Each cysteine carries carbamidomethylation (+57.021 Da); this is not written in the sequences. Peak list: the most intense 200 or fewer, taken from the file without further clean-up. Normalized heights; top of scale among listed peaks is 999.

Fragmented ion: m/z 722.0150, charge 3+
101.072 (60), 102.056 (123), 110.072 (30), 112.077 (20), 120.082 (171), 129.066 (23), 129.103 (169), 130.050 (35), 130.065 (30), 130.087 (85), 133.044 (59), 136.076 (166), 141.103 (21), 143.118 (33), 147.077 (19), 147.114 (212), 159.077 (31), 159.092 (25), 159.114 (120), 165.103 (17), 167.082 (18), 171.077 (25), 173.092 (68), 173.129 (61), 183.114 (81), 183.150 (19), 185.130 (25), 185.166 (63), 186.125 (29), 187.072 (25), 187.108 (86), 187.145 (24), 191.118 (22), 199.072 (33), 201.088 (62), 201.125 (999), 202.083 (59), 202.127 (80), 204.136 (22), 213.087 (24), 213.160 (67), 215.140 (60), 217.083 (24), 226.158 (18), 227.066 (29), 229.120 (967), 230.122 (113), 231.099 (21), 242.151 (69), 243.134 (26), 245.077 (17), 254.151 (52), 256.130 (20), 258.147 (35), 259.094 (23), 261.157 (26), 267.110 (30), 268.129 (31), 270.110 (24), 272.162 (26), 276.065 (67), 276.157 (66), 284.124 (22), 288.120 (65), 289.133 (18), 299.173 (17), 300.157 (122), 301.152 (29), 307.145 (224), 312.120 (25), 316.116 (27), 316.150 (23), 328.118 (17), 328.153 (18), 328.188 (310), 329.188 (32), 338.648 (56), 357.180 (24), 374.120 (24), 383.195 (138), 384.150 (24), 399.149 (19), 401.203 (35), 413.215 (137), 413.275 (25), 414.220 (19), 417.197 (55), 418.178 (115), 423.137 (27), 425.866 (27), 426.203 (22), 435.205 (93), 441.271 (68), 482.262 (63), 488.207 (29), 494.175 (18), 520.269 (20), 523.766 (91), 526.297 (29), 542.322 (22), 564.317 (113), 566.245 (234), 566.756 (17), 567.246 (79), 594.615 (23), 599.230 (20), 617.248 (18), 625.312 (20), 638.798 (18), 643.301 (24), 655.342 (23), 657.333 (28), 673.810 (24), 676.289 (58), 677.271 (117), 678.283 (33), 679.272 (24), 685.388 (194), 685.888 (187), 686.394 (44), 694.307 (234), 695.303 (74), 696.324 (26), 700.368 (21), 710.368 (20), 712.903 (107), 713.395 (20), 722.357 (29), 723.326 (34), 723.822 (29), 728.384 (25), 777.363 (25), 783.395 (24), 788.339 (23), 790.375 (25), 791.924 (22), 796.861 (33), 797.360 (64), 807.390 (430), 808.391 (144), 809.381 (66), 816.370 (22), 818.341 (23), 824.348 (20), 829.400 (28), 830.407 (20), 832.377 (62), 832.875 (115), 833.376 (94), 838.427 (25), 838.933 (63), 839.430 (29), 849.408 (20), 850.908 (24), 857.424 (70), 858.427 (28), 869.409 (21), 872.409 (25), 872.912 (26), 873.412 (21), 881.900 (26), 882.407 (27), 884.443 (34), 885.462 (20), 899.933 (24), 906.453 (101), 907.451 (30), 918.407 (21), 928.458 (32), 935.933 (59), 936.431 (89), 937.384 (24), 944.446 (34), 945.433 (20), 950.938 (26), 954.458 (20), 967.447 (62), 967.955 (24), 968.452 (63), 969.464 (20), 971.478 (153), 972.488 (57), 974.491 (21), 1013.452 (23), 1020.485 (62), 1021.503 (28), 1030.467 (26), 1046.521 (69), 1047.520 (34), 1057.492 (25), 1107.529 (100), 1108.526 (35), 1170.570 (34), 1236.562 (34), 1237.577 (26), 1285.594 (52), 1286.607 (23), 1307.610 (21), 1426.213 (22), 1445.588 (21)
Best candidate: VEVITGEEAESNVLQMQCK
Certainty: 99%
Mods: only the fixed ones
Molecular formula: C89H150N24O34S2
Calculated monoisotopic mass: 2163.0188 Da
Matched intensity: 53%
Backbone bonds with an ion: 16 of 18
Protein match: Ran-binding protein 3 (RANBP3, Q9H6Z4)
Measured neutral mass: 2163.023 Da
Stretches of unproven order: V1-E2, G6-E7
Matched peaks: 147.114 y1 +K, 307.145 y2 +C, 435.205 y3 +Q, 566.245 y4 +M, 694.307 y5 +Q, 807.390 y6 +L, 906.453 y7 +V, 1020.485 y8 +N, 1107.529 y9 +S, 1236.562 y10 +E, 1307.610 y11 +A, 968.452 y17²⁺, 229.120 b2 +VE, 328.188 b3 +V, 441.271 b4 +I, 542.322 b5 +T, 728.384 b7 +GE, 857.424 b8 +E, 928.458 b9 +A, 1057.492 b10 +E, 129.103 y1-H2O, 130.087 y1-NH3, 289.133 y2-H2O, 418.178 y3-NH3, 677.271 y5-NH3, 790.375 y6-NH3, 710.368 b7-H2O, 201.125 a2, 413.275 a4, 159.077 internal-TG, 173.092 internal-EA-CO, 185.166 internal-VI-CO, 187.072 internal-GE, 187.145 internal-IT-CO, 199.072 internal-ES-H2O, 201.088 internal-EA, 202.083 internal-SN, 213.160 internal-VI, 215.140 internal-IT, 217.083 internal-ES, 231.099 internal-EE-CO, 242.151 internal-LQ, 254.151 internal-ITG-H2O, 259.094 internal-EE, 270.110 internal-TGE-H2O, 272.162 internal-ITG, 288.120 internal-TGE, 301.152 internal-SNV, 316.116 internal-GEE, 401.203 internal-ITGE, 101.072 Q immonium, 102.056 E immonium, 133.044 C(cam) immonium, 202.127 a2 M+1, 230.122 b2 M+1, 329.188 b3 M+1, 567.246 y4 M+1, 808.391 y6 M+1, 858.427 b8 M+1, 907.451 y7 M+1, 1108.526 y9 M+1

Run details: Organism: Homo sapiens. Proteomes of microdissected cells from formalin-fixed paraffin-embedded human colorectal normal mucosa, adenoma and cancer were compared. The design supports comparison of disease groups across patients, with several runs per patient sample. Conditions of this sample: material: colorectal tissue, microdissected cells (FFPE); clinical group: adenoma. The proteins were cleaved with trypsin. Fragmentation | HCD.